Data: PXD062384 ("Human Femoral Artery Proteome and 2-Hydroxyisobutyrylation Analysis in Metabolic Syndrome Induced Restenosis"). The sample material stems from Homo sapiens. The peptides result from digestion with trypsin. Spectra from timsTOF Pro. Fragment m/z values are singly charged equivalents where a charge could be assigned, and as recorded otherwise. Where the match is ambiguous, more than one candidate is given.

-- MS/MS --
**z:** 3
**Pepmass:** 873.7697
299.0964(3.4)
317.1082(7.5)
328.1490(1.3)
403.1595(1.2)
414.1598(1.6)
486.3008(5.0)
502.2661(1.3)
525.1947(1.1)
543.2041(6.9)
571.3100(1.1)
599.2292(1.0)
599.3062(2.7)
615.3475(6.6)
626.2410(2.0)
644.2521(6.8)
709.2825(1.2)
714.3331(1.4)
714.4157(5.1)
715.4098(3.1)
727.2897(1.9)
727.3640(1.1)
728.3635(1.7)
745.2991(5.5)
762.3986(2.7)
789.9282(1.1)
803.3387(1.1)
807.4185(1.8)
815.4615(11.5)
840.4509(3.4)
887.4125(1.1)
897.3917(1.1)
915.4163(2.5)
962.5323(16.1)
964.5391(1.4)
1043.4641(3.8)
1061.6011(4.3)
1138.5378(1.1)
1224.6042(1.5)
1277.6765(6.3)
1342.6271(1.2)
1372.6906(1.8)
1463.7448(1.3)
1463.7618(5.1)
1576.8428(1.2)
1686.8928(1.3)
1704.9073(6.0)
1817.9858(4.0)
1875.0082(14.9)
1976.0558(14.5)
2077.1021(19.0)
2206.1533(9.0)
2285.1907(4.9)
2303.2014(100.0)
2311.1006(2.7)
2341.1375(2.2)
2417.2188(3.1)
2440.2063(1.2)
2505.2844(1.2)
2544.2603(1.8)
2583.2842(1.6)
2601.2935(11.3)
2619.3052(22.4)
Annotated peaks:
b4-H2O: 299.0964
b4: 317.1082
internal-PET: 328.1490
internal-WSE: 403.1595
b5: 414.1598
y5: 486.3008
b6-H2O: 525.1947
b6: 543.2041
internal-PETTGI: 599.3062
y6: 615.3475
b7-H2O: 626.2410
b7: 644.2521
y7: 714.4157
b8-H2O: 727.2897
b8: 745.2991
y8: 815.4615
a10: 887.4125
b10-H2O: 897.3917
b10: 915.4163
y9: 962.5323
b11: 1043.4641
y10: 1061.6011
b12-H2O: 1138.5378
y12: 1277.6765
b13: 1342.6271
y13: 1463.7448
y14: 1576.8428
y15-H2O: 1686.8928
y15: 1704.9073
y16: 1817.9858
y17: 1875.0082
y18: 1976.0558
y19: 2077.1021
y20: 2206.1533
y21-H2O: 2285.1907
y21: 2303.2014
b22-H2O: 2341.1375
y23: 2505.2844
y24-H2O: 2544.2603
parent: 2619.3052
Likeliest peptide: GGSDPETTGIQIWSEVFTVEKPGGK (99%)
Modified residues: none
Elemental formula: C116H179N29O40
Monoisotopic mass: 2618.2864 Da
Precursor mass error: +0.3 ppm
Matched intensity: 86%
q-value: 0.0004
Protein: Atlastin-3 (ATL3, Q6DD88)
Taxon: Homo sapiens
Residues whose order the peaks leave open: S3-D4, S14-E15, K21-K25